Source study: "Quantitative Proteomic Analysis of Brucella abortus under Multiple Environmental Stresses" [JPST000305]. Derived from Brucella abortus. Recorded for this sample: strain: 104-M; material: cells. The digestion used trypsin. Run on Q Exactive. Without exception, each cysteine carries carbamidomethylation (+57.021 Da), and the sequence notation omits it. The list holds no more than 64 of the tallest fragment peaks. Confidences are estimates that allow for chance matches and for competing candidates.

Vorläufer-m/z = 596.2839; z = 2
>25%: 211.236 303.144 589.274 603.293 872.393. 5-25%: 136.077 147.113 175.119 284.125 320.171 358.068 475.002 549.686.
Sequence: YRPGDPAMER
Conf.: 0.80
Explained peaks:
immonium Y	136.077
y1	175.119
DPA internal	284.125
b2-NH3	303.144
b2	320.171
b5	589.274
y5	603.293
y8	872.393